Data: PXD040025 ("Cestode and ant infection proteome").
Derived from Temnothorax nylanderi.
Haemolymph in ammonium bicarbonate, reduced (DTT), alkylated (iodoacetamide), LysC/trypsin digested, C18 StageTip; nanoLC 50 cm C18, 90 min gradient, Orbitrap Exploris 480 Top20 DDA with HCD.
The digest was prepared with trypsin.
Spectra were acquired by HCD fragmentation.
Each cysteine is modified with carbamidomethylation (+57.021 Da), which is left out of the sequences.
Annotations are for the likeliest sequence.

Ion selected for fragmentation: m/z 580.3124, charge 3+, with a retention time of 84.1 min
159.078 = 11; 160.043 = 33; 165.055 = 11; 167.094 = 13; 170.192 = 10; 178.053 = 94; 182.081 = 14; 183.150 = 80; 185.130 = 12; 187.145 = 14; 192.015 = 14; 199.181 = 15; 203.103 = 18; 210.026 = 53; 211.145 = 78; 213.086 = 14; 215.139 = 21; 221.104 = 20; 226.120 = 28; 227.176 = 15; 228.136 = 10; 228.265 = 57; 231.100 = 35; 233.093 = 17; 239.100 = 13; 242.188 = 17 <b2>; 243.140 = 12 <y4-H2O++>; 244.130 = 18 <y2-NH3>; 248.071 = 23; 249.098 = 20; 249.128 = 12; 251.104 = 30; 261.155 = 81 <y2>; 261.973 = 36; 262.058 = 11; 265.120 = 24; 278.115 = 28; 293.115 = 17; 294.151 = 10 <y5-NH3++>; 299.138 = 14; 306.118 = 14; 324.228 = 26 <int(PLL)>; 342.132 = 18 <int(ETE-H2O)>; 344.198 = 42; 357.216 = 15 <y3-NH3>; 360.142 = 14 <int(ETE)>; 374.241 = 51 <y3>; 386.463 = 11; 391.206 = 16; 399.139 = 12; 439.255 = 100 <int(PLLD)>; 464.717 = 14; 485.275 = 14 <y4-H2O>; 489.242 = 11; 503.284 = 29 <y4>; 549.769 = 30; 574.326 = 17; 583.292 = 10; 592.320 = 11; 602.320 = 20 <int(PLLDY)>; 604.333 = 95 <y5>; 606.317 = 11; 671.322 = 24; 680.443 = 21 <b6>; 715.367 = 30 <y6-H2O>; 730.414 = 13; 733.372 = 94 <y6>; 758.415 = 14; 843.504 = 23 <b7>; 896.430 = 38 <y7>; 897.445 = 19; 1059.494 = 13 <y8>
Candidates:
* LKPLLDYYETELNK: 99%
Formula: C81H127N17O25
Calculated mass: 1737.9189 Da
Intensity explained: 38%
Measured neutral mass: 1737.915 Da
Stretches of unproven order: L1-K2, P3-D6, N13-K14